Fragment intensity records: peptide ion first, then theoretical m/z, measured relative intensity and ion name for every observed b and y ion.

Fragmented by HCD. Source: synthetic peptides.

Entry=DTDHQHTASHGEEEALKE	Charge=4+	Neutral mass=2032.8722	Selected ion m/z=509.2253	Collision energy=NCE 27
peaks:
823.327 (100) [b15++];
148.060 (87) [y1];
606.607 (87) [y16+++];
276.155 (49) [y2];
439.513 (49) [b12+++];
525.542 (44) [b14+++];
787.809 (38) [b14++];
549.221 (36) [b15+++];
650.804 (36) [y12++];
367.646 (33) [b6++];
568.264 (31) [y15+++];
718.362 (31) [y6];
482.527 (26) [b13+++];
600.281 (26) [y11++];
589.319 (23) [y5];
217.082 (21) [b2];
640.289 (21) [y17+++];
460.277 (18) [y4];
418.170 (15) [b7++];
879.869 (15) [b16++];
377.492 (13) [b10+++];
565.734 (13) [b10++];
389.239 (10) [y3];
396.499 (10) [b11+++];
723.287 (10) [b13++];
658.766 (8) [b12++];
904.426 (8) [y8];
479.892 (5) [y13+++];
564.762 (5) [y10++]
$$$$

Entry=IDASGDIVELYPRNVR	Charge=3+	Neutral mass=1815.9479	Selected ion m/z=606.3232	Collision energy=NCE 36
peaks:
794.926 (100) [y14++];
852.439 (75) [y15++];
629.867 (68) [y10++];
229.118 (54) [b2];
759.407 (48) [y13++];
715.891 (44) [y12++];
175.119 (21) [y1];
459.269 (21) [y7++];
573.325 (17) [y9++];
687.380 (12) [y11++];
523.791 (9) [y8++];
641.384 (9) [y5];
300.155 (6) [b3];
804.448 (6) [y6];
1046.574 (6) [y8];
402.727 (4) [y6++];
444.209 (4) [b5];
559.236 (4) [b6];
917.532 (4) [y7];
1145.643 (4) [y9];
321.196 (3) [y5++];
388.230 (3) [y3];
274.187 (2) [y2]
$$$$

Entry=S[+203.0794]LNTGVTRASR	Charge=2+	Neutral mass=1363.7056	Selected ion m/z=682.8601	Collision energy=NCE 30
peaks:
175.119 (100) [y1];
1190.601 (62) [b10];
481.262 (37) [y9++];
333.188 (35) [y3];
961.517 (26) [y9];
424.241 (13) [y8++];
847.474 (11) [y8];
537.804 (10) [y10++];
262.151 (9) [y2];
590.337 (8) [y5];
746.427 (8) [y7]
$$$$

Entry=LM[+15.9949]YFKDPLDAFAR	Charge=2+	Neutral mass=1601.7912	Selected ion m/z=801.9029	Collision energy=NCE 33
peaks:
789.425 (100) [y7];
904.452 (39) [y8];
261.127 (32) [b2];
464.262 (30) [y4];
1032.547 (25) [y9];
424.190 (19) [b3];
1179.616 (18) [y10];
1342.679 (16) [y11];
671.843 (13) [y11++];
175.119 (9) [y1];
745.361 (8) [y12++];
516.777 (7) [y9++];
579.289 (4) [y5];
590.311 (4) [y10++];
246.156 (2) [y2];
393.224 (2) [y3];
571.258 (2) [b4];
692.373 (2) [y6];
1139.544 (2) [b9]
$$$$

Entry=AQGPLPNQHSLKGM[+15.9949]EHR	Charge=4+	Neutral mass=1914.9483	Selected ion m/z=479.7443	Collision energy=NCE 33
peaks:
725.354 (100) [y12++];
483.905 (43) [y12+++];
200.103 (32) [b2];
312.178 (18) [y2];
676.828 (17) [y11++];
175.119 (16) [y1];
555.777 (15) [y9++];
581.286 (14) [b16+++];
645.277 (14) [y5];
781.896 (10) [y13++];
773.372 (9) [y6];
973.488 (9) [y8];
487.248 (7) [y8++];
257.124 (6) [b3];
619.807 (6) [y10++];
1110.547 (5) [y9];
387.190 (4) [y6++];
441.220 (4) [y3];
521.600 (4) [y13+++];
886.456 (4) [y7];
323.142 (3) [y5++];
451.554 (2) [y11+++];
572.958 (2) [y15+++]
$$$$